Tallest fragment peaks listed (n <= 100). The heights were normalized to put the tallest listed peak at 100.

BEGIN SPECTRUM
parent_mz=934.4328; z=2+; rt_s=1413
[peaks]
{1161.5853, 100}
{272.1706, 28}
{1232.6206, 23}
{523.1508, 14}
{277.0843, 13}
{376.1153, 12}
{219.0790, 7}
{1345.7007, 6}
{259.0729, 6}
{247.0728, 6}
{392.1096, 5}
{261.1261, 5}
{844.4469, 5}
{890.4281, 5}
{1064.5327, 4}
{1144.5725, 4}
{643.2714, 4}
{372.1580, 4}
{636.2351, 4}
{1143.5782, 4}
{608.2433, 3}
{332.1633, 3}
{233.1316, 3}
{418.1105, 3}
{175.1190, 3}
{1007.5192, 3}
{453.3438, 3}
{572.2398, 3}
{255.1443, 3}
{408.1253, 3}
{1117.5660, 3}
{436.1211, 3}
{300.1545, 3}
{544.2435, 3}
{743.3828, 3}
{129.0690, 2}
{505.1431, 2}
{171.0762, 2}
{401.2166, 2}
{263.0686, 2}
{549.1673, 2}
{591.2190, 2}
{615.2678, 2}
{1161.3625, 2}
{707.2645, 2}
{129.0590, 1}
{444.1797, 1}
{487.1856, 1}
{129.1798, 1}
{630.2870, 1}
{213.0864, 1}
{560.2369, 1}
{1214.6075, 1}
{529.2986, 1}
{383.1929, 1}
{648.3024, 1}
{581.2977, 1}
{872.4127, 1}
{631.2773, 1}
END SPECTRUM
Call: DMEM(ox)LAPGYTQTLEPR
Probability: 70%
Alternatives: DM(ox)EMLAPGYTQTLEPR - 25%
Too few site-determining ions to place the modification firmly.
Neutral mass: 1866.851 Da
Identified fragments, taking the likeliest candidate: {"175.1190": "y1", "219.0790": "a2", "233.1316": "M(ox)L-CO internal", "247.0728": "b2", "255.1443": "y2-NH3", "259.0729": "EM(ox)-H2O internal", "261.1261": "M(ox)L internal", "272.1706": "y2", "277.0843": "EM(ox) internal", "332.1633": "M(ox)LA internal", "376.1153": "b3", "401.2166": "y3", "408.1253": "MEM(ox) internal", "505.1431": "b4-H2O", "523.1508": "b4", "572.2398": "b5-CH4SO", "581.2977": "y10^2", "608.2433": "a5", "636.2351": "b5", "643.2714": "b6-CH4SO", "707.2645": "b6", "844.4469": "y7", "1007.5192": "y8", "1064.5327": "y9", "1143.5782": "y10-H2O", "1144.5725": "y10-NH3", "1161.5853": "y10", "1214.6075": "y11-H2O", "1232.6206": "y11", "1345.7007": "y12"}

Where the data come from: Digestion was done with trypsin. Dissociation method: HCD.